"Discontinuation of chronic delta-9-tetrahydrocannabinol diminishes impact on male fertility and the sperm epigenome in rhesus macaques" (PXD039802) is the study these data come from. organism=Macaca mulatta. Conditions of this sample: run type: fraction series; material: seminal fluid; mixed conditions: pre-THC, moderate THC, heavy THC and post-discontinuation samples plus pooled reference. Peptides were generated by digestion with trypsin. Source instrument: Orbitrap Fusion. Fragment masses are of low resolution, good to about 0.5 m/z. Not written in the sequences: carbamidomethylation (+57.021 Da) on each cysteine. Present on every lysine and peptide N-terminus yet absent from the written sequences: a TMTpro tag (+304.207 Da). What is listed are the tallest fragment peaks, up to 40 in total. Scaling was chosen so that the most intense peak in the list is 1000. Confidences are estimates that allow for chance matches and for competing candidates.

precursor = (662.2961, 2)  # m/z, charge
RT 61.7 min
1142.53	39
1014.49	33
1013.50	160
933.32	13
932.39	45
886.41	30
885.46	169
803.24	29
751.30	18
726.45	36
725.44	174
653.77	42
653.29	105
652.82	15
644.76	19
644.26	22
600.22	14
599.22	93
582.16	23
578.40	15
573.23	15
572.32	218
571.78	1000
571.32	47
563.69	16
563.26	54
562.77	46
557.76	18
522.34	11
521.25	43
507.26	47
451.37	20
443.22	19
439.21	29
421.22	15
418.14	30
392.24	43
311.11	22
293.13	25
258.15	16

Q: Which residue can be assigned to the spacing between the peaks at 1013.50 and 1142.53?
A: The residue matching the gap of 129.03 is glutamate (E), residue mass 129.04.

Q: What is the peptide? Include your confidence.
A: SEGFCQEY
Confidence in the match: 0.99
Other possibilities: none

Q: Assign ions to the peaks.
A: y2-18 at 293.13, y2 at 311.11, b1 at 392.24, y3 at 439.21, b2 at 521.25, b2 M+1 at 522.34, y4-17 at 582.16, y4 at 599.22, y4 M+1 at 600.22, precursor-18^2 at 653.29, b4 at 725.44, b4 M+1 at 726.45, y6 at 803.24, b5 at 885.46, b5 M+1 at 886.41, y7 at 932.39, y7 M+1 at 933.32, b6 at 1013.50, b6 M+1 at 1014.49, b7 at 1142.53

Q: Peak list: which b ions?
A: b1, b2, b4, b5, b6 and b7.

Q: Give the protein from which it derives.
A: Sperm associated antigen 11B (SPAG11B, A0A5F7ZHF7), residues 129 to 136 (shared; other genes: 2).